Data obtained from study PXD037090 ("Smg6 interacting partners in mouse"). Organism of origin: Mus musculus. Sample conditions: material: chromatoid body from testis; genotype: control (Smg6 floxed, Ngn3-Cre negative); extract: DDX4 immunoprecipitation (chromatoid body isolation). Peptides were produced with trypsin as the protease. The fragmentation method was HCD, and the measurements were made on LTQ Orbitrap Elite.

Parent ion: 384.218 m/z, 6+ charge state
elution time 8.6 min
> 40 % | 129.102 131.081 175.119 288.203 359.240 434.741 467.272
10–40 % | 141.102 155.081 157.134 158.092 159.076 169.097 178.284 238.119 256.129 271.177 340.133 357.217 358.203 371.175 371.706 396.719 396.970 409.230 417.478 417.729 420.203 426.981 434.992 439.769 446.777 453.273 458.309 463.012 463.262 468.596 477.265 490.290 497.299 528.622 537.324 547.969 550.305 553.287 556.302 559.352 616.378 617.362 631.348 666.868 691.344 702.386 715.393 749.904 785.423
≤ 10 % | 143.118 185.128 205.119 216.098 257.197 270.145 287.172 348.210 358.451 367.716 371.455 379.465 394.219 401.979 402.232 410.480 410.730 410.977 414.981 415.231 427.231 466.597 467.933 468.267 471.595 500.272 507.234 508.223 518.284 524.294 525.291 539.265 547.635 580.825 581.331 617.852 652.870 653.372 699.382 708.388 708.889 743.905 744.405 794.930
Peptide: SAPATGGVKKPHRYHPGTVALR
ID confidence: 90%
Close rivals: n/a
Formula: C102H166N34O27; Backbone bonds with an ion: 10 of 21; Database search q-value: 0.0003; Order not fixed by the main ion series: S1-A2, A4-K10, P11-H15
Annotated peaks:
y1	175.119
y2	288.203
y3	359.240
y4	458.309
y5	559.352
y6	616.378
y7²⁺	357.217
y12²⁺	702.386
y12³⁺	468.596
b2	159.076
b3	256.129
y1-NH3	158.092
y2-NH3	271.177
y7-H2O²⁺	348.210
b3-H2O	238.119
b15-H2O²⁺	785.423
a2	131.081
internal-TGG	216.098
internal-PAT	270.145
internal-PHRYH	691.344